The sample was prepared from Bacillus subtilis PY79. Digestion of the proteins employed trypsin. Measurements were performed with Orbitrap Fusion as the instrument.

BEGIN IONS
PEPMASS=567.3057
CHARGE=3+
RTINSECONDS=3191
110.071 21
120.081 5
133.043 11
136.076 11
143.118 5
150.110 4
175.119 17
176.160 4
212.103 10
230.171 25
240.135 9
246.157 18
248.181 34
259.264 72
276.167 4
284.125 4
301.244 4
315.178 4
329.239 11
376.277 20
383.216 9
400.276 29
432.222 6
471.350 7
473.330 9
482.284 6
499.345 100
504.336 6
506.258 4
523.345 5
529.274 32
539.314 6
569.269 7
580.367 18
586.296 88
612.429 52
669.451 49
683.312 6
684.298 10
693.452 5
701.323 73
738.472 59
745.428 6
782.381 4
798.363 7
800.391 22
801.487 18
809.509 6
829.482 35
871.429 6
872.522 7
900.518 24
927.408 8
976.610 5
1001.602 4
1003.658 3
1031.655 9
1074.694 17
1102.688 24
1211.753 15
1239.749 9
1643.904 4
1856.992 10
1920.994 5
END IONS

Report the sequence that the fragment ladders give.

The precursor is at m/z 567.3057, its charge is 3+, and its neutral mass is 1698.895 Da.

y series, read from the C-terminus, beginning at water plus a proton (19.018):
y1 175.119: +156.101 = R
y2 246.157: +71.038 = A
y? 432.222: +186.065 = possibly W, or A + D, or E + G (order not shown)
y? 529.274: +97.052 = P
y? 586.296: +57.022 = G
y? 701.323: +115.027 = a mass that would fit D
y? 800.391: +99.068 = V
y? 871.429: +71.038 = A
Remainder from the last y ion to MH+: 828.47 = a gap, left open

b series, reading in from the N-terminus, initial value a proton (1.007):
b1 329.239: +328.232 = V with the terminal +229.16
b2 400.276: +71.037 = A
b3 499.345: +99.069 = V
b4 612.429: +113.084 = L/I
b5 669.451: +57.022 = G
b6 829.482: +160.031 = C(+57.02)
b7 900.518: +71.036 = A

Combined: (tmt)-VAVLGC(cam)AV[gap 115.027]GP[gap 186.065]AR. These steps give only the mass of each gap. L is written for L/I.

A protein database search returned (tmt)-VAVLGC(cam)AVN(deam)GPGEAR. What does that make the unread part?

115.027 Da is N(deam), whose residues add up to 115.027.
186.065 Da is GE, whose residues add up to 186.064.
Calculated mass 1698.893 Da; observed 1698.895 Da.

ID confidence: 0.99
Peak annotations:
133.043  imm C(cam)
175.119  y_1
212.103  int. GPG
230.171  cleaved tag
246.157  y_2
284.125  int. PGE
301.244  a_1
329.239  b_1
400.276  b_2
432.222  y_4
471.350  a_3
499.345  b_3
529.274  y_5
569.269  y_6-NH3
586.296  y_6
612.429  b_4
669.451  b_5
683.312  y_7-H2O
684.298  y_7-NH3
701.323  y_7
782.381  y_8-H2O
800.391  y_8
801.487  a_6
829.482  b_6
871.429  y_9
872.522  a_7
900.518  b_7